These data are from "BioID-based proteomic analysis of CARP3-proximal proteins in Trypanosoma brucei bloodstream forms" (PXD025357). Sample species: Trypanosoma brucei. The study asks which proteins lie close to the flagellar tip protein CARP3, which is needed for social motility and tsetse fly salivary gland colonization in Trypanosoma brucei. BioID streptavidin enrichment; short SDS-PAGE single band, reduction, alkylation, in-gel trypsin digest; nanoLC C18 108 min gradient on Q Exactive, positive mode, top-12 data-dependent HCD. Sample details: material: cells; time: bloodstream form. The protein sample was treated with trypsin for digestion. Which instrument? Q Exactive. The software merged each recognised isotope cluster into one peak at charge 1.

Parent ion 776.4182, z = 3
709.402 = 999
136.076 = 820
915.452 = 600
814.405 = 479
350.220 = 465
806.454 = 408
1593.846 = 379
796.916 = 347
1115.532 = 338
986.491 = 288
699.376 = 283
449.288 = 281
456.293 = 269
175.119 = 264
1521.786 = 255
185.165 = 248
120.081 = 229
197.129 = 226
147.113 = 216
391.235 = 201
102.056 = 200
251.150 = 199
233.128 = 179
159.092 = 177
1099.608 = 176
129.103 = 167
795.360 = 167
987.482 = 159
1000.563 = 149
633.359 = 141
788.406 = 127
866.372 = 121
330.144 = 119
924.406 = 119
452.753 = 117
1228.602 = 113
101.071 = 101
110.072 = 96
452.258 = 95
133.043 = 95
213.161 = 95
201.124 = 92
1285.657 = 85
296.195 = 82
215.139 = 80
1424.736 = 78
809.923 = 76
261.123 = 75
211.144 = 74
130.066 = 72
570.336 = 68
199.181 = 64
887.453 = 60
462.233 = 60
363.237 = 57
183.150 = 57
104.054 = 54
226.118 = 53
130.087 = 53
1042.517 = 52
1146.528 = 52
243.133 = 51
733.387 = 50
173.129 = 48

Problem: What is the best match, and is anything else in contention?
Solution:
1. LHVVPYPPPVLEATDENPALR, probability 99%

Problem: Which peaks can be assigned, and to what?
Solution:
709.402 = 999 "b6"
136.076 = 820 "immonium Y"
915.452 = 600 "y8"
814.405 = 479 "y7"
350.220 = 465 "b3"
806.454 = 408 "b7"
1593.846 = 379 "?"
796.916 = 347 "?"
1115.532 = 338 "y10"
986.491 = 288 "y9"
699.376 = 283 "y6"
449.288 = 281 "b4"
456.293 = 269 "y4"
175.119 = 264 "y1"
1521.786 = 255 "y14"
185.165 = 248 "VL-CO internal"
120.081 = 229 "?"
197.129 = 226 "VP internal"
147.113 = 216 "?"
391.235 = 201 "PPPV internal"
102.056 = 200 "immonium E"
251.150 = 199 "b2"
233.128 = 179 "PY-CO internal"
159.092 = 177 "?"
1099.608 = 176 "?"
129.103 = 167 "?"
795.360 = 167 "?"
987.482 = 159 "?"
1000.563 = 149 "b9"
633.359 = 141 "PPPVLE internal"
788.406 = 127 "?"
866.372 = 121 "?"
330.144 = 119 "?"
924.406 = 119 "?"
452.753 = 117 "?"
1228.602 = 113 "?"
101.071 = 101 "?"
110.072 = 96 "immonium H"
452.258 = 95 "b8^2"
133.043 = 95 "?"
213.161 = 95 "VL internal"
201.124 = 92 "?"
1285.657 = 85 "?"
296.195 = 82 "VVP internal"
215.139 = 80 "LE-CO internal"
1424.736 = 78 "y13"
809.923 = 76 "y15^2"
261.123 = 75 "PY internal"
211.144 = 74 "?"
130.066 = 72 "?"
570.336 = 68 "y5"
199.181 = 64 "?"
887.453 = 60 "?"
462.233 = 60 "?"
363.237 = 57 "?"
183.150 = 57 "?"
104.054 = 54 "?"
226.118 = 53 "?"
130.087 = 53 "?"
1042.517 = 52 "?"
1146.528 = 52 "?"
243.133 = 51 "LE internal"
733.387 = 50 "?"
173.129 = 48 "?"

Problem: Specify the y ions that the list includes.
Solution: y1, y4, y5, y6, y7, y8, y9, y10, y13, y14 and y15.

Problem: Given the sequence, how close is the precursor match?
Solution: Since the calculated m/z is 776.4180, the error works out to +0.3 ppm.